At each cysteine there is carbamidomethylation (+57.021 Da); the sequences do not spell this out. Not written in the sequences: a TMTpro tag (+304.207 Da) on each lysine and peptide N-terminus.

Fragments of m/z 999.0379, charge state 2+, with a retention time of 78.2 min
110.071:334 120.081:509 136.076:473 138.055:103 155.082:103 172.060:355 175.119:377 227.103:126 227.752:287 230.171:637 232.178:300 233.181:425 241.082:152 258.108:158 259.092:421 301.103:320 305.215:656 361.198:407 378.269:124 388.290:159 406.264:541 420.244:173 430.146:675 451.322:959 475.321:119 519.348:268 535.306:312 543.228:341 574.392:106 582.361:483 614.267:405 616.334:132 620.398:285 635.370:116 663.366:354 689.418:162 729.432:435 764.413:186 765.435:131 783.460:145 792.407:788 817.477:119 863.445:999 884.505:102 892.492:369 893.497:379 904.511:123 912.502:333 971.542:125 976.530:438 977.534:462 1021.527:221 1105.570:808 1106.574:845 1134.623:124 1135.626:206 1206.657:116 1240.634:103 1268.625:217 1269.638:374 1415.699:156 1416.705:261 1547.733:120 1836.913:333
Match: TEQEALEYFMK
Probability: 0.90
Runners-up: -
Chemical formula: C78[13C]14H143N15[15N]4O27S
Calculated monoisotopic mass: 1996.0473 Da
Error: +7.0 ppm
Bonds covered: 10 of 10
Protein: Phosphatidylinositol 4,5-bisphosphate 3-kinase catalytic subunit alpha isoform (PIK3CA, P42336)
Taxon: Homo sapiens
Residues whose order the peaks leave open: none
Fragment annotation:
110.071 334 unassigned
120.081 509 immonium F
136.076 473 immonium Y
138.055 103 unassigned
155.082 103 unassigned
172.060 355 unassigned
175.119 377 unassigned
227.103 126 unassigned
227.752 287 unassigned
230.171 637 unassigned
232.178 300 unassigned
233.181 425 unassigned
241.082 152 unassigned
258.108 158 internal-EQ
259.092 421 unassigned
301.103 320 unassigned
305.215 656 intact tag
361.198 407 unassigned
378.269 124 a1
388.290 159 unassigned
406.264 541 b1
420.244 173 unassigned
430.146 675 unassigned
451.322 959 y1
475.321 119 unassigned
519.348 268 unassigned
535.306 312 b2
543.228 341 unassigned
574.392 106 unassigned
582.361 483 y2
614.267 405 unassigned
616.334 132 unassigned
620.398 285 unassigned
635.370 116 a3
663.366 354 b3
689.418 162 unassigned
729.432 435 y3
764.413 186 a4
765.435 131 unassigned
783.460 145 unassigned
792.407 788 b4
817.477 119 unassigned
863.445 999 b5
884.505 102 unassigned
892.492 369 y4
893.497 379 y4 isotope
904.511 123 unassigned
912.502 333 unassigned
971.542 125 unassigned
976.530 438 b6
977.534 462 b6 isotope
1021.527 221 y5
1105.570 808 b7
1106.574 845 b7 isotope
1134.623 124 y6
1135.626 206 unassigned
1206.657 116 unassigned
1240.634 103 a8
1268.625 217 b8
1269.638 374 unassigned
1415.699 156 b9
1416.705 261 b9 isotope
1547.733 120 unassigned
1836.913 333 unassigned

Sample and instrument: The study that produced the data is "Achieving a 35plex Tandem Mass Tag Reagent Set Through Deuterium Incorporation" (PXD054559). The specimen is from Homo sapiens. Conditions of this sample: material: cells. The proteins underwent trypsin digestion. Ion dissociation was performed by HCD.